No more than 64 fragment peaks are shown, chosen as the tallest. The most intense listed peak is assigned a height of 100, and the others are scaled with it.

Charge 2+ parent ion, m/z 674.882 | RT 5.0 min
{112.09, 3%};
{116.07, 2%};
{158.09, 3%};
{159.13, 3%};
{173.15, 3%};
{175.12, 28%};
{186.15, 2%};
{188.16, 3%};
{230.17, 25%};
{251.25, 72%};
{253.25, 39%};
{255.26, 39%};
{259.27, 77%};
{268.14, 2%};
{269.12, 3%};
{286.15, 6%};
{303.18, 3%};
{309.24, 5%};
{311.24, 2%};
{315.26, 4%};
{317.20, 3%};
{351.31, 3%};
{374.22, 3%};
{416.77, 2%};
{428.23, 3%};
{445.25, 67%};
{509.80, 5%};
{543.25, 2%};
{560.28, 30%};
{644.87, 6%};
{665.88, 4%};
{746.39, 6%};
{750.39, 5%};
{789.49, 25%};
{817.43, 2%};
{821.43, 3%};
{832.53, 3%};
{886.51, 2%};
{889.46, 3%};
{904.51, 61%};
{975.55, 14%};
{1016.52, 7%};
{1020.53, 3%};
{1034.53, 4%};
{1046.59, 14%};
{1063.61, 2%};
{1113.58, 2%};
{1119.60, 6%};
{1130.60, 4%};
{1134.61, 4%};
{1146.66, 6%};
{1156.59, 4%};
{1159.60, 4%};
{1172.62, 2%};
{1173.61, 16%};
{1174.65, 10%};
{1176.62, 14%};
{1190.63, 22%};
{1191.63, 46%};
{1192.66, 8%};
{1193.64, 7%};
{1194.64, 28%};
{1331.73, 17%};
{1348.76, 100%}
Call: (+229.16)-SK(+229.16)DDAAQR
Probability: 99%
PTMs: a TMT 6/10/11-plex tag on the N-terminus and a TMT 6/10/11-plex tag on K2
Elemental formula: C50[13C]8H99N15[15N]2O19
Backbone bonds with an ion: 6 of 7
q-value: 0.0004
Species: Pisum sativum
Precursor neutral mass: 1347.749 Da
Stretches of unproven order: K2-D3
Fragment assignments: 112.09 R-NH3 immonium; 158.09 y1-NH3; 175.12 y1; 230.17 cleaved tag; 286.15 y2-NH3; 303.18 y2; 317.20 b1; 374.22 y3; 428.23 y4-NH3; 445.25 y4; 543.25 y5-NH3; 560.28 y5; 665.88 precursor-H2O^2+; 789.49 b3; 886.51 b4-H2O; 904.51 b4; 975.55 b5; 1046.59 b6; 1146.66 a7; 1174.65 b7; 1348.76 precursor

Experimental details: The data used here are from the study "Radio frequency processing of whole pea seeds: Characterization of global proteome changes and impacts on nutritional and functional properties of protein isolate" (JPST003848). Sampled organism(s): Lathyrus oleraceus subsp. oleraceus. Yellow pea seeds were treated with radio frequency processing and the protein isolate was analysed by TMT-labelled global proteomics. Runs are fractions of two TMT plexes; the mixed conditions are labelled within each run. Sample details: material: seed protein isolate. The digestion used trypsin. These spectra were measured on Q Exactive.